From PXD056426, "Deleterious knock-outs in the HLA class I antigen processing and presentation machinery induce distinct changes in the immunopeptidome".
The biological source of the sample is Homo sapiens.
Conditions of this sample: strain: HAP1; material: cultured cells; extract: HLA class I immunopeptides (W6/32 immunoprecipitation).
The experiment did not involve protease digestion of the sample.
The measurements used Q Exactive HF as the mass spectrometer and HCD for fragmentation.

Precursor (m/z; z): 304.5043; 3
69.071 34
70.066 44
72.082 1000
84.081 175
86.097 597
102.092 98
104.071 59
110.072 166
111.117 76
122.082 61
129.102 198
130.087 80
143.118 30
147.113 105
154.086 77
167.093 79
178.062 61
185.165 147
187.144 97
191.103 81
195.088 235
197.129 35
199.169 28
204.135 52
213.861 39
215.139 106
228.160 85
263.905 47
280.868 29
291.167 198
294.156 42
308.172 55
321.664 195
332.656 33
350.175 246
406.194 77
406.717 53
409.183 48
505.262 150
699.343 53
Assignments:
ion	m/z
y1 +K	147.113
y2 +G	204.135
y3 +S	291.167
y4 +D	406.194
y5 +V	505.262
y6++ +H	321.664
y7 +G	699.343
y7++	350.175
y8++ +I	406.717
y1-H2O	129.102
y1-NH3	130.087
y4-NH3++	195.088
a2	185.165
int(GHV)	294.156
int(IGH)	308.172
int(GHVD)	409.183
immonium V	72.082
immonium K-NH3	84.081
immonium L/I	86.097
immonium H	110.072
Possible peptides: {"VIGHVDSGK": 0.99}
PTMs: none | Calculated monoisotopic mass: 910.4872 Da | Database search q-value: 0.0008 | Measured neutral mass: 910.491 Da